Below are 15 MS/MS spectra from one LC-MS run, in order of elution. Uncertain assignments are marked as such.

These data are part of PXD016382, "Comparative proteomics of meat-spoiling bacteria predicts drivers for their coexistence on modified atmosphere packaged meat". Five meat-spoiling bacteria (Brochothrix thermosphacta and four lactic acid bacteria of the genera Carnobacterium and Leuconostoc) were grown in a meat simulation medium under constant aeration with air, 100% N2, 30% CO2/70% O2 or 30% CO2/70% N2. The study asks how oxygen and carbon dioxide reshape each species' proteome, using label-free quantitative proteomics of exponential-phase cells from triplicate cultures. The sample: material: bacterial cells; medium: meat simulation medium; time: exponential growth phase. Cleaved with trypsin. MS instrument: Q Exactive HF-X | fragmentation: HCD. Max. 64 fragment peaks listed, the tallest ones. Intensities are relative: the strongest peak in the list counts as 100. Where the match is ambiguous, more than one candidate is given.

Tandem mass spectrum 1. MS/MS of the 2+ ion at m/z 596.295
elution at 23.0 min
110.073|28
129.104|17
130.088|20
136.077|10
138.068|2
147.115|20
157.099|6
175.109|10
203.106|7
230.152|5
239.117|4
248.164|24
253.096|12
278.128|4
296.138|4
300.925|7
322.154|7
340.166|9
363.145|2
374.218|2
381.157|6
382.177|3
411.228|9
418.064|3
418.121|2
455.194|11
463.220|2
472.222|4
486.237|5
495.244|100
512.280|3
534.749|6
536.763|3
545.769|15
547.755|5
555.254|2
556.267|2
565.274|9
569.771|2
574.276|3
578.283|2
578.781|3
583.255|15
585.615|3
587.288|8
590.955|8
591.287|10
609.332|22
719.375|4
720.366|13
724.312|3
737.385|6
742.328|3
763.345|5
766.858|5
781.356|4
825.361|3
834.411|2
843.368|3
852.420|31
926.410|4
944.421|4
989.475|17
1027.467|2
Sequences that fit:
  TTHDQPTYTK: 99%
Chemical formula: C51H78N14O19
Calculated monoisotopic mass: 1190.5568 Da
From protein: Alanine dehydrogenase (ald, A0AAW9JKQ8)
Neutral mass: 1190.575 Da
Specificity: one end was not made by the enzyme
Order not shown by the fragments: none
Peak assignments: y8^2 = 495.244 | y7 = 852.420 | immonium H = 110.073 | y2 = 248.164 | y5 = 609.332 | y1 = 147.115 | y1-NH3 = 130.088 | y1-H2O = 129.104 | y8 = 989.475 | y9^2 = 545.769 | b5 = 583.255 | y6-NH3 = 720.366 | int HD = 253.096 | b4 = 455.194 | a2 = 175.109 | immonium Y = 136.077 | b3 = 340.166 | y3 = 411.228 | parent-H2O^2 = 587.288 | b2 = 203.106 | b3-H2O = 322.154 | int HDQ = 381.157 | y6 = 737.385 | y8-H2O^2 = 486.237 | y2-H2O = 230.152 | b7-H2O = 763.345 | b8 = 944.421 | b8-H2O = 926.410 | b7 = 781.356 | int TH = 239.117 | y6-H2O = 719.375 | y9-H2O^2 = 536.763 | y4 = 512.280 | b7-H2O^2 = 382.177 | b9-H2O = 1027.467 | y7-H2O = 834.411

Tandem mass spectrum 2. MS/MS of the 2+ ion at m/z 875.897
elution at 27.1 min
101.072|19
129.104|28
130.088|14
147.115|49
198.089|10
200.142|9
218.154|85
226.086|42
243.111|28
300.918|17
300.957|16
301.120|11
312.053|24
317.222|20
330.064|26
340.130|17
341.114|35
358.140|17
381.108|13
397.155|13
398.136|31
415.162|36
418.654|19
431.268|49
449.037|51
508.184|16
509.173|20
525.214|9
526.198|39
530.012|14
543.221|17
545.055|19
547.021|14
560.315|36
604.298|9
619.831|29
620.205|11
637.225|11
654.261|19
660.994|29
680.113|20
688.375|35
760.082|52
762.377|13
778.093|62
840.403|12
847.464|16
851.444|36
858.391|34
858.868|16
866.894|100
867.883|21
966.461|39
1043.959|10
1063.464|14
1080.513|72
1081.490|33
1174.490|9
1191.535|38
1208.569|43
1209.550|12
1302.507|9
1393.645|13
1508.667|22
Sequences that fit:
  QNN(deam)GQQNDYQENVAK: 98%
Chemical formula: C70H107N23O30
Calculated monoisotopic mass: 1749.7554 Da
From protein: Cation-translocating P-type ATPase (RAK27_03330, A0AAW9JVL0)
Neutral mass: 1749.779 Da
Order not shown by the fragments: Q1-N2
Peak assignments: parent-H2O^2 = 866.894 | y2 = 218.154 | y9 = 1080.513 | y1 = 147.115 | y4 = 431.268 | y10 = 1208.569 | b2-NH3 = 226.086 | y8 = 966.461 | b5-NH3 = 526.198 | y10-NH3 = 1191.535 | y5 = 560.315 | y7 = 851.444 | b4 = 415.162 | b3-NH3 = 341.114 | y6 = 688.375 | b4-NH3 = 398.136 | b2 = 243.111 | y1-H2O = 129.104 | y13 = 1508.667 | y3 = 317.222 | a1 = 101.072 | b6-NH3 = 654.261 | b3-H2O = 340.130 | b3 = 358.140 | b5 = 543.221 | y1-NH3 = 130.088 | y9-NH3 = 1063.464 | y12 = 1393.645 | b4-H2O = 397.155 | int N(deam)GQ = 301.120 | y2-H2O = 200.142 | b11-H2O = 1302.507 | b5-H2O = 525.214

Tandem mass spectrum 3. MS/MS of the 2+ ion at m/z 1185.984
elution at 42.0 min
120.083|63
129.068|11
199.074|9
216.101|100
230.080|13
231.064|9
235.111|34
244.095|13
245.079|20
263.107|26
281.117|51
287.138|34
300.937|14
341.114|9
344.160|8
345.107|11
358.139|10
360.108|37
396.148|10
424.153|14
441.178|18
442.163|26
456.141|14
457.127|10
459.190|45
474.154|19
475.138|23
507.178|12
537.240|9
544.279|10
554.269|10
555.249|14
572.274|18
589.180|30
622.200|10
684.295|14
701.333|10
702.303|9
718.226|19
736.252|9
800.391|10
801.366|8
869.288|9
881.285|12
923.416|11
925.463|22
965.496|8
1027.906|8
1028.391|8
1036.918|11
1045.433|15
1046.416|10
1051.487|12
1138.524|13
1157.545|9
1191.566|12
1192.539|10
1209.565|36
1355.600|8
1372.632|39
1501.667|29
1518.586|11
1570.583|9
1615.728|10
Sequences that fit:
  TNAGDIEVNHSAYENDDEDFD isolated at M+1: 99%
Chemical formula: C97H136N26O44
Calculated monoisotopic mass: 2368.9204 Da
From protein: DUF4097 family beta strand repeat-containing protein (RAK27_15330, A0AAW9K934)
Neutral mass: 2369.953 Da (M+1 peak)
Order not shown by the fragments: T1-N2, E7-V8, N9-H10, D16-E18, F20-D21
Peak assignments: b2 = 216.101 | immonium F = 120.083 | y2 = 281.117 | b5 = 459.190 | b13 = 1372.632 | int DDE = 360.108 | b12 = 1209.565 | b3 = 287.138 | int AY = 235.111 | b14 = 1501.667 | b5-NH3 = 442.163 | y2-H2O = 263.107 | int DDED = 475.138 | int DE = 245.079 | int ENDD = 474.154 | b5-H2O = 441.178 | b6 = 572.274 | b19^2 = 1045.433 | b6-NH3 = 555.249 | b7-NH3 = 684.295 | b11 = 1138.524 | int EN = 244.095 | int ND = 230.080 | y4-H2O = 507.178 | b10 = 1051.487 | b12-H2O = 1191.566 | b19-NH3^2 = 1036.918 | int AG = 129.068 | int NDD = 345.107 | a6 = 544.279 | b12-NH3 = 1192.539 | y3 = 396.148 | y5-H2O = 622.200 | b15 = 1615.728 | b8 = 800.391 | int NAGD = 358.139 | b6-H2O = 554.269 | y13 = 1570.583 | y7 = 869.288 | b2-NH3 = 199.074 | int DD = 231.064 | b4 = 344.160 | b13-NH3 = 1355.600

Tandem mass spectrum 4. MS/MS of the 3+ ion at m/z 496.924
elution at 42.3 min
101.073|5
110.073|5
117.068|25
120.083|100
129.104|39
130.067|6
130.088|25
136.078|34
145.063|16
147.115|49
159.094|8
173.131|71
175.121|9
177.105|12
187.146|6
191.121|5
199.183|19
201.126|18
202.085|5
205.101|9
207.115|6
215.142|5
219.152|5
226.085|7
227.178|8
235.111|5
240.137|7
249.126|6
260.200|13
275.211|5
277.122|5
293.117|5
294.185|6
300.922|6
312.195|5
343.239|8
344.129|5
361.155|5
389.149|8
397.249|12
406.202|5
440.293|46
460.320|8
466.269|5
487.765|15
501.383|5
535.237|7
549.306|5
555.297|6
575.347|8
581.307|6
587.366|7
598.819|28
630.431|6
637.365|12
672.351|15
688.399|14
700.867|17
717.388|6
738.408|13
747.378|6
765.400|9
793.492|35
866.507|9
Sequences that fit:
  SGFSNEKYDSLLK isolated at M+1: 99%
Chemical formula: C66H102N16O23
Calculated monoisotopic mass: 1486.7304 Da
From protein: Peptide ABC transporter substrate-binding protein (RAK27_15785, A0AAW9K989)
Neutral mass: 1487.750 Da (M+1 peak)
Order not shown by the fragments: N5-E6
Peak assignments: immonium F = 120.083 | int SL-CO = 173.131 | y1 = 147.115 | y1-H2O = 129.104 | immonium Y = 136.078 | y10^2 = 598.819 | y1-NH3 = 130.088 | a2 = 117.068 | int LL-CO = 199.183 | int SL = 201.126 | y12^2 = 700.867 | b2 = 145.063 | y11^2 = 672.351 | y6 = 738.408 | y2 = 260.200 | int GF-CO = 177.105 | int GF = 205.101 | y7 = 866.507 | int LL = 227.178 | y4 = 460.320 | y5 = 575.347 | y9^2 = 555.297 | int FS-CO = 207.115 | y3^2 = 187.146 | b4-H2O = 361.155 | int FS = 235.111 | int SN = 202.085

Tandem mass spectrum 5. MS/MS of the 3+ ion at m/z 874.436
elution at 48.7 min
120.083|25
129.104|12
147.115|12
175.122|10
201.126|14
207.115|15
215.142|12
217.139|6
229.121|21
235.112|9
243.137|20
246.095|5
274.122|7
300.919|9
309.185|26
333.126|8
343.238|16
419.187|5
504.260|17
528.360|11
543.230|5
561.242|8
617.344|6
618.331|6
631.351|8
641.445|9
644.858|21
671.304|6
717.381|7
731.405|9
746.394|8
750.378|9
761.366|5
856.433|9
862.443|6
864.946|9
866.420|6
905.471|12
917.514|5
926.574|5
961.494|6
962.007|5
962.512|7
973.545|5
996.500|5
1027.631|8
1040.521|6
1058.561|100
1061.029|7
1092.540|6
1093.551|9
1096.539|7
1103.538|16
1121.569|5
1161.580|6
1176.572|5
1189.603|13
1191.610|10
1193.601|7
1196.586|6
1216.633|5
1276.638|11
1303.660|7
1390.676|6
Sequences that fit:
  FSGSGC(cam)TISTASASMM(ox)TDAVIGKPVK isolated at M+2: 45%
  FSGSGC(cam)TISTASASM(ox)MTDAVIGKPVK isolated at M+2: 45%
The site of the modification is ambiguous.
From protein: SUF system NifU family Fe-S cluster assembly protein (RAK27_00390, A0AAW9JY24)
Neutral mass: 2620.286 Da (M+2 peak)
Peak assignments, assuming the first: immonium F = 120.083 | y3 = 343.238 | a2 = 207.115 | y1-H2O = 129.104 | y18^2 = 905.471 | y1 = 147.115 | y5 = 528.360 | b2 = 235.112 | y6 = 641.445 | y10 = 1027.631 | b3-H2O = 274.122 | y19^2 iso1 = 962.512 | y9 = 926.574 | y19^2 = 962.007

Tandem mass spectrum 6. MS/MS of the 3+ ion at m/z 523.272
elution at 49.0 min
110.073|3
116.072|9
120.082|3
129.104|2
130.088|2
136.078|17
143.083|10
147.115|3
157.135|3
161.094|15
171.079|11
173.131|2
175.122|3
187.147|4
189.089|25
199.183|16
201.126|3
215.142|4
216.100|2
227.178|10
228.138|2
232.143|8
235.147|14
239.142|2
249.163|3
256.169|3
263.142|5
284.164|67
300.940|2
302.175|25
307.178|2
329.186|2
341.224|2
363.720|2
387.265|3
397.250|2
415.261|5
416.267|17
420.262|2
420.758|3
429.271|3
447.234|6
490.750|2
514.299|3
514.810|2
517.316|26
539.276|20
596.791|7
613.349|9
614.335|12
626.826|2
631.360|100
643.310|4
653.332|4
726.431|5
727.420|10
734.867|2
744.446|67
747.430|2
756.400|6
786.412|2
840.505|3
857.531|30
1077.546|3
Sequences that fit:
  VYIDPSHLELED(-h2o)R: 20%
  VYIDPSHLELE(-h2o)DR: 10%
  VYIDPSHLE(-h2o)LEDR: 10%
  other: 60%
The site of the modification is ambiguous.
Neutral mass: 1566.794 Da
Peak assignments, assuming the first: y9^2 = 539.276 | immonium Y = 136.078 | a2 = 235.147 | y10^2 = 596.791 | y7^2 = 447.234 | y6 = 756.400 | b2 = 263.142 | y5 = 643.310 | y11^2 = 653.332 | y1 = 175.122 | y9 = 1077.546 | immonium H = 110.073 | y12^2 = 734.867 | y8^2 = 490.750

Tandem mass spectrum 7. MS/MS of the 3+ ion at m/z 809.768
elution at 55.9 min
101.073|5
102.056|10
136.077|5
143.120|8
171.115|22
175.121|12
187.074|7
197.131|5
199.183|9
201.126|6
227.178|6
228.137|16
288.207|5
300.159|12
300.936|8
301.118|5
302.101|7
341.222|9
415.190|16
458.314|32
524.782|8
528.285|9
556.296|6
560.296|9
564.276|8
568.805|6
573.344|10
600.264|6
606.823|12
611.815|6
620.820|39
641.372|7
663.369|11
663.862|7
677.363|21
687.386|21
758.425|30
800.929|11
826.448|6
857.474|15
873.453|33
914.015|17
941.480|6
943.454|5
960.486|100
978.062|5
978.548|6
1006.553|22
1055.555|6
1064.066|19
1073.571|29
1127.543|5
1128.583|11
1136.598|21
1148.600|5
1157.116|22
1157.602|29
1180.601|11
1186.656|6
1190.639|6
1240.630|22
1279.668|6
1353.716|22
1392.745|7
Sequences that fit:
  LGEDGQILREELISDANDGLIR isolated at M+1: 99%
Chemical formula: C102H172N30O38
Calculated monoisotopic mass: 2425.2449 Da
From protein: HpcH/HpaI aldolase/citrate lyase family protein (RAK27_13175, A0AAW9JWD8)
Neutral mass: 2426.282 Da (M+1 peak)
Order not shown by the fragments: L1-G2, G5-Q6, R9-E10, G19-L20
Peak assignments: y9 = 960.486 | b11^2 = 620.820 | y8 = 873.453 | y4 = 458.314 | y7 = 758.425 | y10 = 1073.571 | b12 = 1353.716 | b11 = 1240.630 | y18^2 = 1006.553 | b2 = 171.115 | b12^2 = 677.363 | y6 = 687.386 | y19^2 = 1064.066 | y16^2 = 914.015 | b4 = 415.190 | y15^2 = 857.474 | b3 = 300.159 | y1 = 175.121 | y20^2 = 1128.583 | y14^2 = 800.929 | immonium E = 102.056 | y5 = 573.344 | int IL-CO = 199.183 | y10-H2O^2 = 528.285 | a2 = 143.120 | int GE = 187.074 | int GED = 302.101 | y11 = 1186.656 | b6 = 600.264 | b11-H2O^2 = 611.815 | b8 = 826.448 | int IL = 227.178 | y10-H2O = 1055.555 | b10^2 = 556.296 | int IS = 201.126 | y9-NH3 = 943.454 | int DGQ = 301.118 | y2 = 288.207 | immonium Q = 101.073

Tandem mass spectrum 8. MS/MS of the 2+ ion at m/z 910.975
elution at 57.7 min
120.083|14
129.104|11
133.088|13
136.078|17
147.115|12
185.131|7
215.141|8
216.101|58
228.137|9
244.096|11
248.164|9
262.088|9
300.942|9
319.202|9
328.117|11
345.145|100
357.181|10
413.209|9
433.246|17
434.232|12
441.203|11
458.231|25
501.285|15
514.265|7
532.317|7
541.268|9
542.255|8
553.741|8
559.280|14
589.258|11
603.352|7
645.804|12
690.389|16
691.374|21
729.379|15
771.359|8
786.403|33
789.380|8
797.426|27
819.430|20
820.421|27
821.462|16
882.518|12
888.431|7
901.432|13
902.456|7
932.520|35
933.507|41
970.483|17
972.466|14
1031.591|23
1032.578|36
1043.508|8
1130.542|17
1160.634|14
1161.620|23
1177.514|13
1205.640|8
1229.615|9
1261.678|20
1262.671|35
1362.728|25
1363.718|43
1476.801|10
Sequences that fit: unassigned
Neutral mass: 1819.935 Da

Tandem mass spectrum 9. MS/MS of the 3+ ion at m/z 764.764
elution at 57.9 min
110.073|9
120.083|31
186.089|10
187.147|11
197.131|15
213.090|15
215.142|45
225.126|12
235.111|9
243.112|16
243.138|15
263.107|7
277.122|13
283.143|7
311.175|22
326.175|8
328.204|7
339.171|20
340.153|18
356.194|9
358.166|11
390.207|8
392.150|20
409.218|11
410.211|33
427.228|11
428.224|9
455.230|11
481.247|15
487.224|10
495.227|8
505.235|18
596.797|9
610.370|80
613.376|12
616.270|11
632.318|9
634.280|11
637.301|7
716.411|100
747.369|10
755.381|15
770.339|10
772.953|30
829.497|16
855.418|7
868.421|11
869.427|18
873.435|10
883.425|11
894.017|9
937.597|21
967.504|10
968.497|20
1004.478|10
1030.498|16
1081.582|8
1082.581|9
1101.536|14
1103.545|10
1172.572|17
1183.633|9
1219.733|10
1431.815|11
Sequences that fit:
  EIDFELIPDPNAPKVPVIER isolated at M+1: 99%
Chemical formula: C105H167N25O32
Calculated monoisotopic mass: 2290.2209 Da
From protein: Ribonuclease R (rnr, A0AAW9JXW4)
Neutral mass: 2291.270 Da (M+1 peak)
Order not shown by the fragments: E1-I2, P8-D9, P10-A12, P13-V15, P16-R20
Peak assignments: y13^2 = 716.411 | y11^2 = 610.370 | a2 = 215.142 | immonium F = 120.083 | y14^2 = 772.953 | y8 = 937.597 | int DFE = 392.150 | b3-H2O = 340.153 | b4 = 505.235 | y15^2 = 829.497 | int PD = 213.090 | int VP = 197.131 | b2 = 243.138 | int FE = 277.122 | b2-H2O = 225.126 | y5 = 613.376 | b3 = 358.166 | y13 = 1431.815 | b5-H2O = 616.270 | b5 = 634.280 | b4-H2O = 487.224 | b6 = 747.369 | y11 = 1219.733 | int NA = 186.089 | y16^2 = 894.017 | int DF-CO = 235.111 | int IPD = 326.175 | int PDPNA = 495.227 | int FEL = 390.207 | int DF = 263.107 | int PNA = 283.143

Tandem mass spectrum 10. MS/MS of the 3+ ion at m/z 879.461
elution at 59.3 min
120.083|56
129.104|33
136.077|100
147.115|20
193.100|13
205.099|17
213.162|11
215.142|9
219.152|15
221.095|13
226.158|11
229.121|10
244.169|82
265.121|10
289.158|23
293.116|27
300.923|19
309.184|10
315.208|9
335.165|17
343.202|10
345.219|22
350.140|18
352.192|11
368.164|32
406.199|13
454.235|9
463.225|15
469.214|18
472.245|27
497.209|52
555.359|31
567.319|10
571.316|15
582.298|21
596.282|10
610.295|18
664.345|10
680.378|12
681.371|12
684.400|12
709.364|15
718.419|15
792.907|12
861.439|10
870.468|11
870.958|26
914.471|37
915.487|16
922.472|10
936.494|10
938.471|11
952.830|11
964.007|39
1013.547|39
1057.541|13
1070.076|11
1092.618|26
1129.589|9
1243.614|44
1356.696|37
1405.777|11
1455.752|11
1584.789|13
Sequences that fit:
  FGYEIVVSGVEVIGESHDYPITPK isolated at M+1: 99%
Chemical formula: C122H183N27O38
Calculated monoisotopic mass: 2634.3217 Da
From protein: Asparagine--tRNA ligase (asnS, A0AAW9KA48)
Neutral mass: 2635.361 Da (M+1 peak)
Order not shown by the fragments: F1-G2, G9-V10, G14-E15, S16-D18, P20-I21
Peak assignments: immonium Y = 136.077 | y2 = 244.169 | immonium F = 120.083 | b4 = 497.209 | y11 = 1243.614 | y19^2 = 1013.547 | y18^2 = 964.007 | y17^2 = 914.471 | y12 = 1356.696 | y1-H2O = 129.104 | b3 = 368.164 | y5 = 555.359 | int YE = 293.116 | y16^2 = 870.958 | y3 = 345.219 | a5 = 582.298 | y1 = 147.115 | int GYE = 350.140 | a4 = 469.214 | b5 = 610.295 | b2 = 205.099 | int GYEI = 463.225 | b6 = 709.364 | y6 = 718.419 | int GY = 221.095 | y9 = 1057.541 | int GY-CO = 193.100 | y14 = 1584.789 | int YEI = 406.199 | y14^2 = 792.907 | a6 = 681.371 | y13 = 1455.752 | int IV = 213.162 | y2-H2O = 226.158 | y20^2 = 1070.076 | int VE = 229.121 | int YE-CO = 265.121 | int VVSG = 343.202 | int IT = 215.142

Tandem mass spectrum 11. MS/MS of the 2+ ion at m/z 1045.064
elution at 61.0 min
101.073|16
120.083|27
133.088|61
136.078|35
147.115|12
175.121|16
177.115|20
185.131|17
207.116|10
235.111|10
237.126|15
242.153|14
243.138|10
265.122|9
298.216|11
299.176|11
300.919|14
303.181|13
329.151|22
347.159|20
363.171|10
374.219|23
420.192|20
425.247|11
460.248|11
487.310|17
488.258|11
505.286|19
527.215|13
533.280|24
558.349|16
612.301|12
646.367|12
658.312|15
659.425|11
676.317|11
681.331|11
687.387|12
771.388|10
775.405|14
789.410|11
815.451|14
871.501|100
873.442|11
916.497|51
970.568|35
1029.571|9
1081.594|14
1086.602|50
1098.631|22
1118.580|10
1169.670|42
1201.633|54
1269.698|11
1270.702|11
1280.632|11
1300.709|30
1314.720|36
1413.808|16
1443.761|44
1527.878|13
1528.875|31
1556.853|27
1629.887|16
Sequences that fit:
  AYQGLLELN(deam)GITQEALAQR: 99%
Chemical formula: C91H149N25O31
Calculated monoisotopic mass: 2088.0851 Da
From protein: Nucleoid occlusion protein (noc, A0AAW9K825)
Neutral mass: 2088.113 Da
Order not shown by the fragments: A1-Y2, G10-I11
Peak assignments: y11 = 1201.633 | y8 = 916.497 | y10 = 1086.602 | y13 = 1443.761 | y12 = 1314.720 | immonium Y = 136.078 | y14 = 1556.853 | b5 = 533.280 | y3 = 374.219 | int QEA = 329.151 | b4 = 420.192 | a5 = 505.286 | y4 = 487.310 | y1 = 175.121 | immonium Q = 101.073 | y5 = 558.349 | b7 = 775.405 | y7 = 815.451 | y2 = 303.181 | y6 = 687.387 | b6 = 646.367 | int QGL = 299.176 | b2 = 235.111 | a2 = 207.116 | b3 = 363.171

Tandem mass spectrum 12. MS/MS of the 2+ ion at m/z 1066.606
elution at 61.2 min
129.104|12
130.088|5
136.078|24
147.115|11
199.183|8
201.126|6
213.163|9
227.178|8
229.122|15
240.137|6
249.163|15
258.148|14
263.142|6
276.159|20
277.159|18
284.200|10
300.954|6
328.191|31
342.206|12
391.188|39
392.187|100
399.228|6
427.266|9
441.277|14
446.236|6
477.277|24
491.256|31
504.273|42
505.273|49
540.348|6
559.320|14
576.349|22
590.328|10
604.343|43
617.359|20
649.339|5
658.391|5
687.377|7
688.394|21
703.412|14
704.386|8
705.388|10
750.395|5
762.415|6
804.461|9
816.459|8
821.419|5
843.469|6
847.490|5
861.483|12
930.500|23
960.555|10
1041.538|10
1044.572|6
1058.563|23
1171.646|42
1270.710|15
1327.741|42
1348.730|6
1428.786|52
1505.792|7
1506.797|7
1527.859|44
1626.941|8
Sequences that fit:
  YLDLVVTGVLQNQAIIDEK isolated at M+1: 99%
Chemical formula: C96H159N23O31
Calculated monoisotopic mass: 2130.1572 Da
From protein: Transcription antitermination protein NusB (nusB, A0AAW9K3P9)
Neutral mass: 2131.197 Da (M+1 peak)
Order not shown by the fragments: Y1-L2
Peak assignments: b3 = 392.187 | y13 = 1428.786 | b4 = 505.273 | y14 = 1527.859 | b5 = 604.343 | y4 = 504.273 | y12 = 1327.741 | y10 = 1171.646 | y3 = 391.188 | int DLV = 328.191 | immonium Y = 136.078 | a4 = 477.277 | y8 = 930.500 | y9 = 1058.563 | a5 = 576.349 | y6 = 688.394 | y2 = 276.159 | y5 = 617.359 | b2 = 277.159 | y11 = 1270.710 | a2 = 249.163 | int LD = 229.122 | int LDLV = 441.277 | b6 = 703.412 | y2-H2O = 258.148 | b8 = 861.483 | int LDL = 342.206 | y1-H2O = 129.104 | y1 = 147.115 | b9 = 960.555 | y9-NH3 = 1041.538 | b7 = 804.461 | int LV = 213.163 | int II = 227.178 | y7 = 816.459 | y15 = 1626.941 | int II-CO = 199.183 | b8-H2O = 843.469 | int VT = 201.126 | y1-NH3 = 130.088

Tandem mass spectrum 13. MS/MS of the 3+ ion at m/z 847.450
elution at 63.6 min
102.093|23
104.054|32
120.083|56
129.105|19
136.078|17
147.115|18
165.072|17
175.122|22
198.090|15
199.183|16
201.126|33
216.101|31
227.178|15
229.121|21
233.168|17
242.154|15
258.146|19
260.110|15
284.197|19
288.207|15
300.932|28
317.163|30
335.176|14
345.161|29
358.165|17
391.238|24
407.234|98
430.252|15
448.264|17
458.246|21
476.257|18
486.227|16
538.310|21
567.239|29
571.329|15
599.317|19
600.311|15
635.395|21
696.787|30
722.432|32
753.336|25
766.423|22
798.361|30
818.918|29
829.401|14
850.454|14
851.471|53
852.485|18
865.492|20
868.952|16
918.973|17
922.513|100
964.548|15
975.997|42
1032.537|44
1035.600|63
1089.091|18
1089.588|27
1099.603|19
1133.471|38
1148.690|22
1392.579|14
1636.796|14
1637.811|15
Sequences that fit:
  GGTFLLNTVWDDEKLAQMLPYK isolated at M+1: 90%
Chemical formula: C117H179N27O34S
Calculated monoisotopic mass: 2538.2828 Da
From protein: Pyruvate:ferredoxin (Flavodoxin) oxidoreductase (nifJ, A0AAW9JV02)
Neutral mass: 2539.328 Da (M+1 peak)
Order not shown by the fragments: G1-T3, T8-V9, D11-L15, A16-L19, P20-Y21
Peak assignments: y3 = 407.234 | immonium F = 120.083 | y17^2 = 1032.537 | y16^2 = 975.997 | immonium M = 104.054 | b3 = 216.101 | b4-H2O = 345.161 | y13^2 = 818.918 | b10 = 1089.588 | b5-H2O = 458.246 | y1-H2O = 129.105 | y1 = 147.115 | y18^2 = 1089.091 | b5 = 476.257 | a5 = 448.264 | y15^2 = 918.973 | immonium Y = 136.078 | b3-H2O = 198.090 | b6-H2O = 571.329 | y7 = 850.454

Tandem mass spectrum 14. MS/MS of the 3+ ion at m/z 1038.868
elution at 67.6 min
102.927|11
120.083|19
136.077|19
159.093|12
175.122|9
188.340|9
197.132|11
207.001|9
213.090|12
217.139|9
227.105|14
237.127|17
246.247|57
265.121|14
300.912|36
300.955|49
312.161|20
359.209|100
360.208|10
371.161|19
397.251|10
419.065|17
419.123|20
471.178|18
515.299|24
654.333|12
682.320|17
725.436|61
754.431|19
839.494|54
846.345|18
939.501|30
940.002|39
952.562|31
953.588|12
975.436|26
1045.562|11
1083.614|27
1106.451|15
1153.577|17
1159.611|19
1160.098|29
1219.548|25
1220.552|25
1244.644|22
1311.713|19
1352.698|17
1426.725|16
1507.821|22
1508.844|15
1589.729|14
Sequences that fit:
  IMPEEDM(ox)PYLPDGTPVDIMLNPLGVPSR isolated at M+2: 40%
  IM(ox)PEEDMPYLPDGTPVDIMLNPLGVPSR isolated at M+2: 20%
  IMPEEDMPYLP(ox)DGTPVDIMLNPLGVPSR isolated at M+2: 20%
  IMPEEDMP(ox)YLPDGTPVDIMLNPLGVPSR isolated at M+2: 10%
The site of the modification is ambiguous.
From protein: DNA-directed RNA polymerase subunit beta (rpoB, A0AAW9JRT0)
Neutral mass: 3113.582 Da (M+2 peak)
Peak assignments, assuming the first: y3 = 359.209 | y7 = 725.436 | y8 = 839.494 | y18^2 iso1 = 940.002 | y9 = 952.562 | y18^2 = 939.501 | y10 = 1083.614 | y5 = 515.299 | y14 = 1507.821 | int PVD = 312.161 | y14^2 = 754.431 | y12 = 1311.713 | int PDGT = 371.161 | immonium Y = 136.077 | int PEED = 471.178 | a2 = 217.139 | y1 = 175.122

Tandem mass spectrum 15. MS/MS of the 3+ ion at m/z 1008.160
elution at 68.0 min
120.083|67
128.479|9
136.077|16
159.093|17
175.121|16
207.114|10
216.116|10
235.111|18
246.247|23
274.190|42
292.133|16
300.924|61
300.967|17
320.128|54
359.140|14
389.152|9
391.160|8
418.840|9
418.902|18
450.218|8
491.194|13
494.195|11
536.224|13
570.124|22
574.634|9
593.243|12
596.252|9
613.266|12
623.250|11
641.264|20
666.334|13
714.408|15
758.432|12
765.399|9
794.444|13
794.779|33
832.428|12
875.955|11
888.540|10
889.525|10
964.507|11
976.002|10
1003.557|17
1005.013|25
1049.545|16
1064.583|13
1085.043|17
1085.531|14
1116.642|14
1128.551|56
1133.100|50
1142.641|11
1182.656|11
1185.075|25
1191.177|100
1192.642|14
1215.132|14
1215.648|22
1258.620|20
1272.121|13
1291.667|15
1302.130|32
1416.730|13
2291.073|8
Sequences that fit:
  GDFVSFLSC(cam)GMQLYLEDKVTQVDDVR isolated at M+1: 90%
Chemical formula: C132H205N33O44S2
Calculated monoisotopic mass: 3020.4260 Da
From protein: FAD-dependent oxidoreductase (RAK27_10280, A0AAW9K4C9)
Neutral mass: 3021.458 Da (M+1 peak)
Order not shown by the fragments: G1-F3, G10-Y14, L15-V19, Q21-D24
Peak assignments: immonium F = 120.083 | y19^2 = 1128.551 | b3 = 320.128 | y2 = 274.190 | y22^2 = 1302.130 | y20^2 = 1185.075 | y17^2 = 1005.013 | y21^2 = 1258.620 | y18^2 = 1085.043 | y1 = 175.121 | immonium Y = 136.077 | a3 = 292.133 | y12 = 1416.730 | y7 = 832.428 | b20 = 2291.073